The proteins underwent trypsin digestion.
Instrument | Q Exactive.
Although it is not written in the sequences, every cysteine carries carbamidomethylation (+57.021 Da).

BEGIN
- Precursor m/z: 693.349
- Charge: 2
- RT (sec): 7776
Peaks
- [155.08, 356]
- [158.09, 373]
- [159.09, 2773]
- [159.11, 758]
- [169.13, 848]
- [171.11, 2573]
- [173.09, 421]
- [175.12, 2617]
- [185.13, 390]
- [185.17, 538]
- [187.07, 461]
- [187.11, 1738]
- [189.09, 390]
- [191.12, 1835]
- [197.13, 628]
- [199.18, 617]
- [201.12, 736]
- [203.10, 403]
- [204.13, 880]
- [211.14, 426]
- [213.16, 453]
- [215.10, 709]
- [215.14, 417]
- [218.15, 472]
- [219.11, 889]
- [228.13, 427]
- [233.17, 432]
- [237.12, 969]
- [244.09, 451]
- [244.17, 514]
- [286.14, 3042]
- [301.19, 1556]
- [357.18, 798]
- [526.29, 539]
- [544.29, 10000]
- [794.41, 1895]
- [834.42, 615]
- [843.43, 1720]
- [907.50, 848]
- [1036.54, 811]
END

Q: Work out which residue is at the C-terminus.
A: K, lysine.

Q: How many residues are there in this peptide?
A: 13 residues.

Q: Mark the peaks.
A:
- 204.13: y2 +GK
- 544.29: y5 +PGW
- 843.43: y8 +EAV
- 171.11: b2 +GL
- 286.14: b3 +D
- 357.18: b4 +A
- 187.11: y2-NH3
- 155.08: int. PG
- 169.13: int. VP-CO
- 187.07: int. DA
- 197.13: int. VP
- 159.09: immonium W

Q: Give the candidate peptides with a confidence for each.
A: GLDAWEAVPGWGK
Conf.: secure, 98%

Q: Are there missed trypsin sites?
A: The peptide contains none.

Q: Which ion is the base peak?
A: m/z 544.29 is assigned as y5, that is, the last 5 residues (PGWGK), charge 1+.

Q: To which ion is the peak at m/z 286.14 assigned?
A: Peak at m/z 286.14, assigned b3: the first 3 residues (GLD), charge 1+.

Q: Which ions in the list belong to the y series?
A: y2, y5 and y8.